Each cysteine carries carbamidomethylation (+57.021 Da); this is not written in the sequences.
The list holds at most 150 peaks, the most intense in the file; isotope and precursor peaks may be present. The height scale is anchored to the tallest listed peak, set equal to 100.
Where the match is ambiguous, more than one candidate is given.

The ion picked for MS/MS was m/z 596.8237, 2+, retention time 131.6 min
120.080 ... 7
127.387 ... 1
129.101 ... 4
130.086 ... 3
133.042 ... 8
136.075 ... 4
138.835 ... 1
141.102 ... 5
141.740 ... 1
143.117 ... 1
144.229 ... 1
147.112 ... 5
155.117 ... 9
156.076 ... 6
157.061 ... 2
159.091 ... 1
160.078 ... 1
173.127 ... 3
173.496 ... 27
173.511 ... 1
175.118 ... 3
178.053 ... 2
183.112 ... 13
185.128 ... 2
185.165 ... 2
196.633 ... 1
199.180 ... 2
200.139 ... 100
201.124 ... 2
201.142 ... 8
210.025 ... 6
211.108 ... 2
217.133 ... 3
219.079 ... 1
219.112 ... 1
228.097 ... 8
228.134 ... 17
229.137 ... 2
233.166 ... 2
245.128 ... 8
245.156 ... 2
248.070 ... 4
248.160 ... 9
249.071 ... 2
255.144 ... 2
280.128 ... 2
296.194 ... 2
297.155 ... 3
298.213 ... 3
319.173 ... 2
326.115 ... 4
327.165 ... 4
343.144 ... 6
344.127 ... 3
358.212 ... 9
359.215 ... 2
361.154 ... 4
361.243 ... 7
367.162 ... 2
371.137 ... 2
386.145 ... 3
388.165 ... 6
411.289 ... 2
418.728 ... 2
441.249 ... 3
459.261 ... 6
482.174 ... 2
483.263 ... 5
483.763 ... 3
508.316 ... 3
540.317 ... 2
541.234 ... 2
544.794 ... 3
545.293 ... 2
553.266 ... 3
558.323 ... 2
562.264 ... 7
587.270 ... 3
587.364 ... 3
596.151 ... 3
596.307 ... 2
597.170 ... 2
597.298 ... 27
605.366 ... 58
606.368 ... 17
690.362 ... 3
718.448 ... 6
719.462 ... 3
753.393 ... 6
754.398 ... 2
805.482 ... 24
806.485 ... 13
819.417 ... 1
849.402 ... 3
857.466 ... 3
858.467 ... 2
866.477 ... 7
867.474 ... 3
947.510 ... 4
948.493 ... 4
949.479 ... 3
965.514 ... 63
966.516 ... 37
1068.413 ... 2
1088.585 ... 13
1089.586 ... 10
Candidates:
1) NICSLPFLTK (99%)
Modifications: only the fixed ones | Molecular formula: C54H89N13O15S | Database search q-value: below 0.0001 | Species: Mus musculus | Measured neutral mass: 1191.633 Da
Fragment ions:
120.08 imm(F)
129.10 y1-H2O
130.09 y1-NH3
133.04 imm(C(cam))
147.11 y1
173.13 int. SL-CO
183.11 int. SL-H2O
200.14 a2
201.12 int. SL
201.14 a2 isotope
211.11 b2-NH3
217.13 int. PF-CO
228.13 b2
229.14 b2 isotope
245.13 int. PF
248.07 int. CS
248.16 y2
249.07 int. CS isotope
343.14 int. ICS-H2O
358.21 int. LPF
359.22 int. LPF isotope
361.15 int. ICS
361.24 y3
371.14 b3-NH3
388.17 b3
459.26 int. PFLT
483.26 y8++
483.76 y8++ isotope
508.32 y4
587.36 y5-H2O
605.37 y5
606.37 y5 isotope
718.45 y6
805.48 y7
806.49 y7 isotope
947.51 y8-H2O
948.49 y8-NH3
965.51 y8
966.52 y8 isotope

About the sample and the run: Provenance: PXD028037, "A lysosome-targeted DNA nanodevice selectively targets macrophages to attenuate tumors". Source organism: Mus musculus. Digestion of the proteins employed trypsin. MS/MS on Orbitrap Fusion Lumos, fragmentation by HCD.